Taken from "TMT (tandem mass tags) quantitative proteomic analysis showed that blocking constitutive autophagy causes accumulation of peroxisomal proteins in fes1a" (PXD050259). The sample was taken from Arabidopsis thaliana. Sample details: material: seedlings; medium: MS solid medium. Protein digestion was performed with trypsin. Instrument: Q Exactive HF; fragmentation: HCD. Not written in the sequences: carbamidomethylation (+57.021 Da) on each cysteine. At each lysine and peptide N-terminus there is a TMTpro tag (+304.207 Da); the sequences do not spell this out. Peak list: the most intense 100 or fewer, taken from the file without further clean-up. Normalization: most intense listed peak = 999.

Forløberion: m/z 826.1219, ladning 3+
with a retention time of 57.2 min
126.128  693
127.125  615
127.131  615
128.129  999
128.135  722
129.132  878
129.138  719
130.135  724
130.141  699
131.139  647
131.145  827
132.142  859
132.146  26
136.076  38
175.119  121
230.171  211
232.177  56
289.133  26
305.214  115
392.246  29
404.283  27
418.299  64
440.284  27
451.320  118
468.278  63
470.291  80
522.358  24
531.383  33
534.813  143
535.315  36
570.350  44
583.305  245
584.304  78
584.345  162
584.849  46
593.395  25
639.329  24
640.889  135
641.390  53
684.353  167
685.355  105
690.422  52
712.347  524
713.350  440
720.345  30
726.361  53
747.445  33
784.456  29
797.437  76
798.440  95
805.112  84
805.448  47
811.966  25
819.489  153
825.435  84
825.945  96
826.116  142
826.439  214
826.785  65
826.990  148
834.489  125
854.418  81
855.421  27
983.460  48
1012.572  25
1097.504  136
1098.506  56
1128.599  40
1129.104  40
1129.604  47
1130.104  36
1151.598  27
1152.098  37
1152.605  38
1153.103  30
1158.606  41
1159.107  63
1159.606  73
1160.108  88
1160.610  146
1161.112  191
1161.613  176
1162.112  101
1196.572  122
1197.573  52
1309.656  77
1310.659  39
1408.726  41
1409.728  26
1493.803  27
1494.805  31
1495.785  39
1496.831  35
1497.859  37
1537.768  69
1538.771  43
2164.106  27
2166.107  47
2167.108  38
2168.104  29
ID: SKDEVIVNEQSGYLMR
Confidence: strong
PTMs: only the fixed ones | Chemical formula: C95[13C]14H180N24[15N]4O34S | Calculated mass: 2475.3289 Da | Intensity explained: 69% | Cleavages seen: 11 of 15 | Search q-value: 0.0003 | Measured neutral mass: 2475.344 Da | Residues whose order the peaks leave open: K2-D3, G12-M15
Matched peaks: [(175.119, "y(1)"), (639.329, "y(5)"), (726.361, "y(6)"), (854.418, "y(7)"), (983.460, "y(8)"), (1097.504, "y(9)"), (1196.572, "y(10)"), (1309.656, "y(11)"), (1408.726, "y(12)"), (1537.768, "y(13)"), (392.246, "b(1)"), (470.291, "b(3)^2+"), (534.813, "b(4)^2+"), (584.345, "b(5)^2+"), (640.889, "b(6)^2+"), (690.422, "b(7)^2+"), (747.445, "b(8)^2+"), (811.966, "b(9)^2+"), (289.133, "y(2)-17"), (826.116, "p^3+"), (136.076, "immonium Y"), (305.214, "tag ion"), (126.128, "tag reporter"), (127.125, "tag reporter"), (127.131, "tag reporter"), (128.129, "tag reporter"), (128.135, "tag reporter"), (129.132, "tag reporter"), (129.138, "tag reporter"), (130.135, "tag reporter"), (130.141, "tag reporter"), (131.139, "tag reporter"), (131.145, "tag reporter"), (132.142, "tag reporter"), (132.146, "tag reporter"), (535.315, "b(4)^2+ iso1"), (584.849, "b(5)^2+ iso1"), (641.390, "b(6)^2+ iso1"), (855.421, "y(7) iso1"), (1098.506, "y(9) iso1"), (1197.573, "y(10) iso1"), (1310.659, "y(11) iso1"), (1409.728, "y(12) iso1"), (1538.771, "y(13) iso1")]